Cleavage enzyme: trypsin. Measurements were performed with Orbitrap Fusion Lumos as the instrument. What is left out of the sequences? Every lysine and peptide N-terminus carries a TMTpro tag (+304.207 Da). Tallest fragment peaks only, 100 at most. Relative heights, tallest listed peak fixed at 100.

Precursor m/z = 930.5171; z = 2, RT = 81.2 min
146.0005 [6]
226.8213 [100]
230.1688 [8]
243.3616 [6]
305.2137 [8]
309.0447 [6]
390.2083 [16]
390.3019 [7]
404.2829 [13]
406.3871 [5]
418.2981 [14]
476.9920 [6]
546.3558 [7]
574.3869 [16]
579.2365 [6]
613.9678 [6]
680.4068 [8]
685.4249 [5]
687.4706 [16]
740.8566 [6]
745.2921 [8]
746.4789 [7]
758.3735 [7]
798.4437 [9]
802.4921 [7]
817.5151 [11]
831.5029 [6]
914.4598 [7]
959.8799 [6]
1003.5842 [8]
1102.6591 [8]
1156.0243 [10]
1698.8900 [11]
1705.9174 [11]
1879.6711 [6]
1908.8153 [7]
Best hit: LQTWIGVPGVDQSR (confidence 0.90)
Theoretical neutral mass: 1859.0226 Da; Explained intensity: 21%; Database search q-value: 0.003; Observed mass: 1859.020 Da; Order not fixed by the main ion series: T3-I5, P8-D11, Q12-R14
Assignments:
* 305.2137 = whole tag
* 390.2083 = y3
* 390.3019 = a1
* 418.2981 = b1
* 546.3558 = b2
* 758.3735 = y7
* 914.4598 = y9
* 1003.5842 = b6
* 1102.6591 = b7